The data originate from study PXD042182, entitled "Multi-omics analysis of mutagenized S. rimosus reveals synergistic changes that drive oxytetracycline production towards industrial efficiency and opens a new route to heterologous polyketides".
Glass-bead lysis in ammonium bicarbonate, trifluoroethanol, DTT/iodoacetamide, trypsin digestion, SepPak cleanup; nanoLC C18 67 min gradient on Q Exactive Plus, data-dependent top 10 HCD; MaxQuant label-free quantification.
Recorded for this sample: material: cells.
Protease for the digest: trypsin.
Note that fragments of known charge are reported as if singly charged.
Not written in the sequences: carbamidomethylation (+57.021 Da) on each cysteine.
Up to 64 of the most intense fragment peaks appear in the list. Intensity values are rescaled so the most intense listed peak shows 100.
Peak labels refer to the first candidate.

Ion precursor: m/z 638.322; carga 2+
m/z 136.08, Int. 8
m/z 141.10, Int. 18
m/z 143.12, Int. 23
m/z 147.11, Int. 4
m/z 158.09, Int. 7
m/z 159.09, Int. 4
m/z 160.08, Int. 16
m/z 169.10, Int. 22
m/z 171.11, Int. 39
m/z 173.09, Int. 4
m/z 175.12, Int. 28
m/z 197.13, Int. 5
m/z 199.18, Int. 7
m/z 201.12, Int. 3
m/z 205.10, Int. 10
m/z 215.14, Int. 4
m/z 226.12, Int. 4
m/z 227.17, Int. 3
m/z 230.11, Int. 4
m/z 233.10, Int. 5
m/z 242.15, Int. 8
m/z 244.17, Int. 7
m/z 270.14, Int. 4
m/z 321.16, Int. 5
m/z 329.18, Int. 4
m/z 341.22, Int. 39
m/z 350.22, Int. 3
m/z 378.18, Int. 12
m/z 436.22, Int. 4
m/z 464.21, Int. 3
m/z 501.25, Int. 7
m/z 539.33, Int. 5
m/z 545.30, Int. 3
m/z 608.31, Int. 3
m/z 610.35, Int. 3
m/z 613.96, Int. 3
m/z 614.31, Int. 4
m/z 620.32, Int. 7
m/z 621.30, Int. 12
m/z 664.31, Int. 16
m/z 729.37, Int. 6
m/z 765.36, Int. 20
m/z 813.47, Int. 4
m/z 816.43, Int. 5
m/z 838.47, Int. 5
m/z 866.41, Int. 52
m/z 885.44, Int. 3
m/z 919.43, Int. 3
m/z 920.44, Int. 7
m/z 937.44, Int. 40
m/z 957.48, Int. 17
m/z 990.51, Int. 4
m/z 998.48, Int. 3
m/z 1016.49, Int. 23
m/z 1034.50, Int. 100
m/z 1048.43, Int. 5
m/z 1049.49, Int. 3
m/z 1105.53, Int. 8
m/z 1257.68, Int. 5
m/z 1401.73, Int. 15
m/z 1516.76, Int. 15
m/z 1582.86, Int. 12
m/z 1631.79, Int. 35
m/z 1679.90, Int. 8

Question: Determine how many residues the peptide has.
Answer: Its length is 11 residues.

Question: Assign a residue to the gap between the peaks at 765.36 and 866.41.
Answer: The residue matching the gap of 101.05 is threonine (T), residue mass 101.05.

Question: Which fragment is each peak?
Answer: 136.08 = immonium Y; 141.10 = int. AP-CO; 143.12 = a2; 158.09 = y1-NH3; 169.10 = int. AP; 171.11 = b2; 173.09 = int. AT; 175.12 = y1; 242.15 = b3; 270.14 = int. PAT; 321.16 = y2-NH3; 501.25 = y3; 664.31 = y4; 765.36 = y5; 866.41 = y6; 919.43 = y7-H2O; 937.44 = y7; 1016.49 = y8-H2O; 1034.50 = y8; 1105.53 = y9

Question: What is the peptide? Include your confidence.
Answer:
  GLAPATTYYYR (0.99)

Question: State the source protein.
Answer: Phospholipase D (pld2, A0ABY3Z8A2), residues 123 to 133.

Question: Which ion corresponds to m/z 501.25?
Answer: The peak at m/z 501.25 comes from y3, that is, the last 3 residues (YYR), charge 1+.

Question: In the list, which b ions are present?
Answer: b2 and b3.